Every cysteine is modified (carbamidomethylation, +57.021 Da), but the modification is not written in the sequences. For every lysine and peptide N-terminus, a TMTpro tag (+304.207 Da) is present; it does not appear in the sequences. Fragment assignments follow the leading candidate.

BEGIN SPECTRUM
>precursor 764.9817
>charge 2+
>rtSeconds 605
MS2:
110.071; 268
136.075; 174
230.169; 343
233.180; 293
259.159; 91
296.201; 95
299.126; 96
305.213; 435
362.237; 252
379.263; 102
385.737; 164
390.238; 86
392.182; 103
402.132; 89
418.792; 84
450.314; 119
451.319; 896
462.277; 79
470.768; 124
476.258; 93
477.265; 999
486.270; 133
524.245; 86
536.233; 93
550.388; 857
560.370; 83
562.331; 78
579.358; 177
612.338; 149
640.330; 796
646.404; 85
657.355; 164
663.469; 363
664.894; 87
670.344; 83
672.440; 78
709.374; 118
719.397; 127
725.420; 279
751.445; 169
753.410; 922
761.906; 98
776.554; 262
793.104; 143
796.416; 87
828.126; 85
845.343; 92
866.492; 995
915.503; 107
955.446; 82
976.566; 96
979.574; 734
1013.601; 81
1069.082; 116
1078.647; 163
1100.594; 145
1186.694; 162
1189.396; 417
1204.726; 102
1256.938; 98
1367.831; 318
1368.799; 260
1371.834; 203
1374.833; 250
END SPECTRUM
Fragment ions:
451.319 → y1
550.388 → y2
663.469 → y3
776.554 → y4
362.237 → b1
477.265 → b2
640.330 → b3
753.410 → b4
866.492 → b5
979.574 → b6
1078.647 → b7
612.338 → a3
390.238 → internal-YIL
392.182 → internal-DYI
136.075 → immonium Y
305.213 → intact tag
Candidate: GDYILIVK, firm
Calculated mass: 1527.9522 Da; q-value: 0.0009; Protein's organism: Homo sapiens; Measured neutral mass: 1527.949 Da

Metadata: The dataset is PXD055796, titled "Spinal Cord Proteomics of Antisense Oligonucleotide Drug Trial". The sample was prepared from Homo sapiens. Proteins were digested with trypsin. Mass spectrometer Orbitrap Astral, fragmentation HCD.